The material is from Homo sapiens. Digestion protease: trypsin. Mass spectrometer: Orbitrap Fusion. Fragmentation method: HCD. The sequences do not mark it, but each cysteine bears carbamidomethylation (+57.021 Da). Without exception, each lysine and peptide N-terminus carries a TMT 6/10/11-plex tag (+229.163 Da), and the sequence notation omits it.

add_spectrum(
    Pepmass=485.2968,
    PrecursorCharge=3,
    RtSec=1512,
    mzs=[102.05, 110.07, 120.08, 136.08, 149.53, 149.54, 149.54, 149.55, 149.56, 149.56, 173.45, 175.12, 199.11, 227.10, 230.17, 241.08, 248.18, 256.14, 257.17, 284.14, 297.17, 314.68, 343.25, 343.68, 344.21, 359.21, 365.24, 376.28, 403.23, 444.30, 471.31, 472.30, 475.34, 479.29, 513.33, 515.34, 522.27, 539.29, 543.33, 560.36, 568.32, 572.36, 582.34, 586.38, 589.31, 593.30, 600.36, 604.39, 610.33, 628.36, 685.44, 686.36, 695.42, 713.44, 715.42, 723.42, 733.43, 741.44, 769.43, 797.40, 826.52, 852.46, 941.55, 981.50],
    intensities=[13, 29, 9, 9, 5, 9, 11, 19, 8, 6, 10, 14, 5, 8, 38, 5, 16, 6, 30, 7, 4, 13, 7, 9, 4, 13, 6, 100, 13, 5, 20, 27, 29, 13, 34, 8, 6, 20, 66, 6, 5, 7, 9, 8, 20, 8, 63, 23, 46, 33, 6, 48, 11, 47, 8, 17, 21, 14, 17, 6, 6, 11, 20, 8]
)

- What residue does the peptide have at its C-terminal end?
  Lysine, written K.

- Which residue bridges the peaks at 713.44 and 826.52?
  Taking the difference yields 113.08, in agreement with leucine or isoleucine (L/I), residue mass 113.08.

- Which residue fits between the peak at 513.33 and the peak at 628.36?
  With a residue mass of 115.03, asparagine (N) with deamidation matches the gap of 115.03.

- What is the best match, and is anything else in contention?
  LQELIN(+0.98)HK - 0.99

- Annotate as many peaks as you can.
  - y1+, 376.28
- y2+, 513.33
- y2++, 257.17
- y3+, 628.36
- y3++, 314.68
- y4+, 741.44
- b1+, 343.25
- b2+, 471.31
- b3+, 600.36
- b4+, 713.44
- b5+, 826.52
- b6+, 941.55
- a3+, 572.36
- a4+, 685.44
- precursor-H2O+++, 479.29
- E immonium, 102.05
- H immonium, 110.07
- tag ion, 230.17

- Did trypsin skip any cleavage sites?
  There are none.

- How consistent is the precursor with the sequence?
  Compared with the calculated m/z (485.2975), the error amounts to -1.4 ppm.